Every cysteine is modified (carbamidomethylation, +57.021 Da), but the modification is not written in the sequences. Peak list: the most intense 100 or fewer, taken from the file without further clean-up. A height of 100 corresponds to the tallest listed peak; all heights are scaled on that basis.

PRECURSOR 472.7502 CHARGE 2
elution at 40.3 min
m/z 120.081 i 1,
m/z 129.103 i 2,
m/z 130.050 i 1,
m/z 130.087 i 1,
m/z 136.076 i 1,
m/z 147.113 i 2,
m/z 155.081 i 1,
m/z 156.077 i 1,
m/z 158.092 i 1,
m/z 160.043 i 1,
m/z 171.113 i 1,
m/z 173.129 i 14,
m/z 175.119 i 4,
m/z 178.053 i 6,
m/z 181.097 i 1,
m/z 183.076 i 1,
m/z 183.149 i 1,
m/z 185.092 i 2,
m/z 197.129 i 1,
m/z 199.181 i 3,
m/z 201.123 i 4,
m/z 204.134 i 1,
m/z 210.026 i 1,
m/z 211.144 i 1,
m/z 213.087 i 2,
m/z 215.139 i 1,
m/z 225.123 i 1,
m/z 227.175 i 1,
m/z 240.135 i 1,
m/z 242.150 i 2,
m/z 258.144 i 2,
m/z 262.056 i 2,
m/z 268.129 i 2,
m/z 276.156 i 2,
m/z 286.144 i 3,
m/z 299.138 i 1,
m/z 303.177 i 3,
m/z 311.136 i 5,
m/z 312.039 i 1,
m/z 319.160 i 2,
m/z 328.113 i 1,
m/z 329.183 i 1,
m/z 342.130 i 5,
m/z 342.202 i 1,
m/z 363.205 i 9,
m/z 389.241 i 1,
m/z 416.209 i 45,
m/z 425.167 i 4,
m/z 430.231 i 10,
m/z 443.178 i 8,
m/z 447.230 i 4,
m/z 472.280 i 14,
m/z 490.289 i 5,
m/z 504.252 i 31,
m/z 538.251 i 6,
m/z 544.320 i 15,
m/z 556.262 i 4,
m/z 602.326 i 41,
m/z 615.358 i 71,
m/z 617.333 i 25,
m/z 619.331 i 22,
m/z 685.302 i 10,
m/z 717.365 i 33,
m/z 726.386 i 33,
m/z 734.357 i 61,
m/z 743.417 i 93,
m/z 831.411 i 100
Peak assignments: [(129.103, "y1-H2O"), (130.087, "y1-NH3"), (147.113, "y1"), (183.149, "a2"), (211.144, "b2"), (258.144, "y2-H2O"), (276.156, "y2"), (342.130, "int(PDE)"), (389.241, "y3"), (416.209, "y7^2+"), (443.178, "int(PDET)"), (472.280, "y4-H2O"), (490.289, "y4"), (538.251, "b5-H2O"), (556.262, "b5"), (619.331, "y5"), (685.302, "int(PDETLE)"), (734.357, "y6"), (831.411, "y7")]
Suggested sequence: IPDETLEK
Probability correct: 0.99
PTMs: none
Formula: C41H69N9O16
Monoisotopic mass: 943.4862 Da
Precursor error: -0.4 ppm
Backbone bonds with an ion: 7 of 7
Protein match: Complex I assembly factor ACAD9, mitochondrial (ACAD9, Q9H845)
Residues: 93-100
Taxon: Homo sapiens
Precursor neutral mass: 943.486 Da
Order not fixed by the main ion series: none

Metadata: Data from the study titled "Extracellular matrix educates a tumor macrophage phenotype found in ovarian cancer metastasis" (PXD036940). The sample material stems from Homo sapiens. The study asks whether the tumor extracellular matrix directly educates tumor-associated macrophage phenotypes in ovarian cancer omental metastasis. Patient metastatic tissues were decellularized, and their ECM composition was profiled by ECM-focused proteomics; these profiles were grouped into ECM composition groups and related to disease score and immune cell counts. Monocytes were then cultured on the decellularized tissues. The sample: clinical group: ovarian cancer metastasis; extract: ECM enrichment, urea solubilization, trypsin digest. Proteins were cut into peptides with trypsin. Instrument used: Q Exactive.